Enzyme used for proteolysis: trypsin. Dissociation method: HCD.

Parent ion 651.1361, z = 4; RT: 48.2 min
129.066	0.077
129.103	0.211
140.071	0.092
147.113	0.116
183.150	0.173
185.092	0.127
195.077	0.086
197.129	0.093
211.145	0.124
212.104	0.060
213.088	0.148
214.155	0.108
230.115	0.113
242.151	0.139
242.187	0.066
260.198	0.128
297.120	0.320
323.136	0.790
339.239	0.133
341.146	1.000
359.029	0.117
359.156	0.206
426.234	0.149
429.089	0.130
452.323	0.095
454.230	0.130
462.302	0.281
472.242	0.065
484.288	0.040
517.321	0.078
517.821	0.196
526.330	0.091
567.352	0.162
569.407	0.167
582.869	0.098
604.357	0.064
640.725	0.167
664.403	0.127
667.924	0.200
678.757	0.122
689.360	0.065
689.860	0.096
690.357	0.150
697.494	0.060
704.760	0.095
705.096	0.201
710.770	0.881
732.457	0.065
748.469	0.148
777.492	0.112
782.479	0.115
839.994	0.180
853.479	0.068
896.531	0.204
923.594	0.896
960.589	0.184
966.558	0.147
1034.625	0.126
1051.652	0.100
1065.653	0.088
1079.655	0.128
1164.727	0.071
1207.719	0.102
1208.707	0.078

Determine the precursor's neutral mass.
Using (m/z − 1.00728) × 4, the mass is 2600.515 Da.

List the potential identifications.
ETQIPLKLDTQGLLQPEKPIVLK (confidence 99%)

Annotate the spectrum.
341.15	b3-18
923.59	y8
710.77	y19(3+)
462.30	y8(2+)
129.10	y1-18
359.16	b3
896.53	y16(2+)
667.92	y12(2+)
517.82	y9-17(2+)
960.59	y17(2+)
839.99	y15(2+)
183.15	internal-IP-28
569.41	y5
640.73	y17(3+)
567.35	internal-PLKLD
213.09	b2-18
748.47	y20(3+)
242.15	internal-QI
339.24	internal-PLK
454.23	b4-18
260.20	y2
664.40	internal-PEKPIV
1034.63	y9-17
211.15	internal-IP
147.11	y1
782.48	y14(2+)
230.12	internal-TQ
214.16	internal-QI-28
1051.65	y9
582.87	y10(2+)
452.32	internal-IPLK
526.33	y9(2+)
1065.65	y19(2+)
517.32	y9-18(2+)
1164.73	y10
242.19	y2-18
472.24	b4
697.49	y6
212.10	internal-TQ-18

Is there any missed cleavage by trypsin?
Missed cleavage count: 1; located after K7.

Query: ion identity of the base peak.
m/z 341.146 = b3-18; the first 3 residues (ETQ), charge 1+ after loss of water.

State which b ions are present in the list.
b3 and b4.

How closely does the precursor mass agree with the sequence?
From the calculated m/z, 651.1361, an error of 0.0 ppm follows.